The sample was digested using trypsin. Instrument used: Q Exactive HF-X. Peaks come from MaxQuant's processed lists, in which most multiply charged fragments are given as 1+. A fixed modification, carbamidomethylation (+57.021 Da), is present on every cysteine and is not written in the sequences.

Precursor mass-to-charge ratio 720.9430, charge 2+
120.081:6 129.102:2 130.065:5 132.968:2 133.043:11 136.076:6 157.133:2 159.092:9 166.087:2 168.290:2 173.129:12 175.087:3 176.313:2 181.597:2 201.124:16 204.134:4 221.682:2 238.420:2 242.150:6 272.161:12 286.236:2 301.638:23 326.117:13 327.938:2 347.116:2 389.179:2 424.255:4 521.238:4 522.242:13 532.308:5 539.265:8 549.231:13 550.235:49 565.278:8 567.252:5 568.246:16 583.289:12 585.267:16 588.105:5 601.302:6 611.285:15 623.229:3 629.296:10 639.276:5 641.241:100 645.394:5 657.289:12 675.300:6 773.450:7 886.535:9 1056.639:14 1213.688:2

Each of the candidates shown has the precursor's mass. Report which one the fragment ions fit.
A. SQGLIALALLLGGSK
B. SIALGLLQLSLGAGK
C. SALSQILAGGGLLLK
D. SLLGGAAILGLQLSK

The answer is B, SIALGLLQLSLGAGK. Matched b and y ions per candidate: 0 for A, 8 for B, 1 for C and 2 for D.

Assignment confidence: 99%
Explained peaks: 204.13 (y2+) | 532.31 (y6+) | 645.39 (y7+) | 773.45 (y8+) | 886.54 (y9+) | 1056.64 (y11+) | 201.12 (b2+) | 272.16 (b3+) | 129.10 (y1-H2O+) | 424.26 (b5-H2O+) | 173.13 (a2+)